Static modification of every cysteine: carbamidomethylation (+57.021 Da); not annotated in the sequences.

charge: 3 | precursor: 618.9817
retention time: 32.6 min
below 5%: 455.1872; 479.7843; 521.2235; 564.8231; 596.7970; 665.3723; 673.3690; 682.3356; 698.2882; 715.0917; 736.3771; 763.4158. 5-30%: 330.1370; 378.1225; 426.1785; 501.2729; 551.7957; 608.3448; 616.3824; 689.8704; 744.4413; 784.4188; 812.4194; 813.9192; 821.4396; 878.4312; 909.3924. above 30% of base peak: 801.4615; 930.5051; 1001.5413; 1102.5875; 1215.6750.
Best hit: VDDFYLTAEGQAELRK
How sure: confident
Mass error: +3.9 ppm
Matched intensity: 77%
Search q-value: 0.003
Order not shown by the fragments: A12-K16
Annotation: 501.2729 y9++, 551.7957 y10++, 608.3448 y11++, 616.3824 y5, 689.8704 y12++, 744.4413 y6, 763.4158 y13++, 801.4615 y7, 812.4194 y14-NH3++, 878.4312 y15++, 930.5051 y8, 1001.5413 y9, 1102.5875 y10, 1215.6750 y11

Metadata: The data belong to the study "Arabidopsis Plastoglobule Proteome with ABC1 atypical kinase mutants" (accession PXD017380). Material from Arabidopsis thaliana was analysed. Sample details: strain: Col-0; time: 2.5 weeks growth; medium: soil, 16 hour photoperiod. Digested with trypsin. These spectra were measured on Q Exactive.